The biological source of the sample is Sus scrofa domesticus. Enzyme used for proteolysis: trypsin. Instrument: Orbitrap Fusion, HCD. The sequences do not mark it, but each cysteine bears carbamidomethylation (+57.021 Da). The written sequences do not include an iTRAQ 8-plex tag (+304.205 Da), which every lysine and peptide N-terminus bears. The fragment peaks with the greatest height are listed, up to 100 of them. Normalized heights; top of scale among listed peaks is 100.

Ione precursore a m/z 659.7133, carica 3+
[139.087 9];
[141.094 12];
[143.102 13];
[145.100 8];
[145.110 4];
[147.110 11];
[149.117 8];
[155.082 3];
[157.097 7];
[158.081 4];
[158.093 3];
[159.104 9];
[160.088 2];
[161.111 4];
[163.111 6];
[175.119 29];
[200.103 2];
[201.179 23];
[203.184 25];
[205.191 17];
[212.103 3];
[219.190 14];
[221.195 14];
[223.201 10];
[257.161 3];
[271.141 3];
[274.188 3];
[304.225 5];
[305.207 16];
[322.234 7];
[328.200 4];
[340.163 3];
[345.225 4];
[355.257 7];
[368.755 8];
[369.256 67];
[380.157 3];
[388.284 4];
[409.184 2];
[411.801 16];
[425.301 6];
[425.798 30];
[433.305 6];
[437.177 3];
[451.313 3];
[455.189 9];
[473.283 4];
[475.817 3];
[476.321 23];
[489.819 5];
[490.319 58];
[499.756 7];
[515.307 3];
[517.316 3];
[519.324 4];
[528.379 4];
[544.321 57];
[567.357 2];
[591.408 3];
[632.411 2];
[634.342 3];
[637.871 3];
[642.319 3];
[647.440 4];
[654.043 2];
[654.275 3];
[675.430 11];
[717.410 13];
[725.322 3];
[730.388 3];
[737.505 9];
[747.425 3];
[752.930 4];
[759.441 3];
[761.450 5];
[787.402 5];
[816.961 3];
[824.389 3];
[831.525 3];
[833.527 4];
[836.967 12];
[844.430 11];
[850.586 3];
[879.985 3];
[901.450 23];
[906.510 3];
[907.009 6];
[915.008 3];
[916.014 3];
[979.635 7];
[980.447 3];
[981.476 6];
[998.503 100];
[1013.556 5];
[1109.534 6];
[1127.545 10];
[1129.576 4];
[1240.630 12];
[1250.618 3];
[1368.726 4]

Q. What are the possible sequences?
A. KLEPGGGADAQAVR (firm)

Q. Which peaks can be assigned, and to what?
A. 175.119 -> y1; 274.188 -> y2; 345.225 -> y3; 473.283 -> y4; 544.321 -> y5; 730.388 -> y7; 787.402 -> y8; 844.430 -> y9; 901.450 -> y10; 998.503 -> y11; 499.756 -> y11^2+; 1127.545 -> y12; 1240.630 -> y13; 737.505 -> b1; 369.256 -> b1^2+; 850.586 -> b2; 425.798 -> b2^2+; 979.635 -> b3; 490.319 -> b3^2+; 567.357 -> b5^2+; 717.410 -> b9^2+; 752.930 -> b10^2+; 816.961 -> b11^2+; 158.093 -> y1-NH3; 257.161 -> y2-NH3; 328.200 -> y3-NH3; 642.319 -> y6-NH3; 981.476 -> y11-NH3; 1109.534 -> y12-H2O; 654.043 -> parent-NH3^3+; 155.082 -> int(PG); 200.103 -> int(AQ); 212.103 -> int(PGG); 271.141 -> int(AQA); 340.163 -> int(PGGGA); 455.189 -> int(PGGGAD)

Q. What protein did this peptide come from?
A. Filamin C (FLNC, A0A8D0QL10), residues 1036 to 1049 (not unique: other genes encoding it, 10).